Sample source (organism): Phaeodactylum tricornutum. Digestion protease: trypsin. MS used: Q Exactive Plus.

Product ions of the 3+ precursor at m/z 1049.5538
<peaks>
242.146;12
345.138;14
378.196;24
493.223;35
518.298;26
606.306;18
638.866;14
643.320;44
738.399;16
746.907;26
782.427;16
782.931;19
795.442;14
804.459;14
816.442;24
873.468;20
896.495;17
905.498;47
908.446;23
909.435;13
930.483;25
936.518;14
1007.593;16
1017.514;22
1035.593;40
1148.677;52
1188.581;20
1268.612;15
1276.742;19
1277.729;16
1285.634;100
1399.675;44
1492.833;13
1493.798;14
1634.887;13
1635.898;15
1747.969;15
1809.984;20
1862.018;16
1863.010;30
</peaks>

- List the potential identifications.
  SPIGRPITNVIQTDAAINPGNSGGPLLDSSGK
Certainty: 99%

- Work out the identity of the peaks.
  345.138: internal-QTD, 378.196: y4+, 493.223: y5+, 518.298: b10++, 606.306: y6+, 638.866: b12++, 643.320: y14++, 738.399: b14-NH3++, 746.907: b14++, 782.427: b15++, 782.931: b15++ isotope, 804.459: b8-H2O+, 816.442: y8+, 873.468: y9+, 930.483: y10+, 936.518: b9+, 1007.593: a10+, 1017.514: y11+, 1035.593: b10+, 1148.677: b11+, 1188.581: y13+, 1268.612: y14-NH3+, 1276.742: b12+, 1285.634: y14+, 1399.675: y15+, 1634.887: b16+, 1635.898: b16+ isotope, 1747.969: b17+, 1862.018: b18+, 1863.010: b18+ isotope